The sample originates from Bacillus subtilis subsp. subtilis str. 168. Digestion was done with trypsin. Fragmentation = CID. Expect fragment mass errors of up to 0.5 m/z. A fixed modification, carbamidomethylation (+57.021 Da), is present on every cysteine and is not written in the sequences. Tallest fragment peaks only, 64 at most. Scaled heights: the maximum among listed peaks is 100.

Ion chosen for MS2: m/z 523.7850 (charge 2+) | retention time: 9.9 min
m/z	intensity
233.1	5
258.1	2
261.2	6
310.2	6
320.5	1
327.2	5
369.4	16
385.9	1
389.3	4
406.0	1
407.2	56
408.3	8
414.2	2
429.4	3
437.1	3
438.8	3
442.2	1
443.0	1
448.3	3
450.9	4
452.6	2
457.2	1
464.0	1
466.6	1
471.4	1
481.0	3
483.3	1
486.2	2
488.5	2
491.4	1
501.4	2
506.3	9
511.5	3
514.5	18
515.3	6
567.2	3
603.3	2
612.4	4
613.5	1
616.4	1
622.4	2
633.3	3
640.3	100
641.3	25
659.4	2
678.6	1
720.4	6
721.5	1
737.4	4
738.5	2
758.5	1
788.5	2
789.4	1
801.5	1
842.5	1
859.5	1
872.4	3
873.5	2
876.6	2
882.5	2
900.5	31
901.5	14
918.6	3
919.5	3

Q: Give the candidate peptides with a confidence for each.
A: AVRSPEPYK
Chance of being right: 99%

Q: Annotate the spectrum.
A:
b3 327.2
b7^2 369.4
y3-H2O 389.3
y3 407.2
y3+i 408.3
b4 414.2
y7^2 438.8
a6 612.4
b6-H2O 622.4
y5 633.3
b6 640.3
b6+i 641.3
b7 737.4
b7+i 738.5
a8 872.4
b8 900.5
b8+i 901.5

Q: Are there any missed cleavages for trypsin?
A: 1 found, after R3.